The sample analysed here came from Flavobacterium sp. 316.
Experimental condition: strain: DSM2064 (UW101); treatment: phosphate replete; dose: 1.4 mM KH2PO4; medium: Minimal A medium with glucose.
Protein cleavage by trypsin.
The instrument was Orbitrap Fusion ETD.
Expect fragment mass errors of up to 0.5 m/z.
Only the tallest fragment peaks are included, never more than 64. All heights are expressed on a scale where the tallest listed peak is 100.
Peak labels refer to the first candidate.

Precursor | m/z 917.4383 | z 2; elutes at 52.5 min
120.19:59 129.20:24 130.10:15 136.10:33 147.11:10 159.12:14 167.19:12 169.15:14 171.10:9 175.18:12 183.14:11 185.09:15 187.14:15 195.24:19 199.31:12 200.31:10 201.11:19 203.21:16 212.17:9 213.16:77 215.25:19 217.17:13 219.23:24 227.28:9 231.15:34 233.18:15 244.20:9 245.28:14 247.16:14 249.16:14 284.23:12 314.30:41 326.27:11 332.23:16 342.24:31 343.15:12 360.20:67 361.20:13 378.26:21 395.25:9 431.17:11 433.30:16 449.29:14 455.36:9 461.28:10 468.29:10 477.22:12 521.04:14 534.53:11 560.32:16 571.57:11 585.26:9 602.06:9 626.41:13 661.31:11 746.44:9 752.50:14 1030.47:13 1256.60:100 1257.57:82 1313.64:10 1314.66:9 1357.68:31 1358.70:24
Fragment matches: {"y10": 1256.60, "y10 isotope": 1257.57, "b2-18": 213.16, "b3-18": 360.20, "imm(F)": 120.19, "b2": 231.15, "imm(Y)": 136.10, "y11": 1357.68, "y11 isotope": 1358.70, "b3": 378.26, "b5-18": 560.32, "a2": 203.21, "y4": 433.30, "y6": 752.50, "a4": 449.29, "y8": 1030.47, "b3-18 isotope": 361.20, "b4": 477.22, "y2-18": 171.10}
What it could be:
  ETFVTPEDYRYPFLG | very strong
Modifications: none
Theoretical neutral mass: 1832.8621 Da
Precursor error: -0.0 ppm
Share of listed intensity explained: 51%
Backbone bonds with an ion: 7 of 14
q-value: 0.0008
Precursor neutral mass: 1832.862 Da
Residues the ladder does not order: E1-T2, P6-E7, D8-Y9, R10-Y11, P12-G15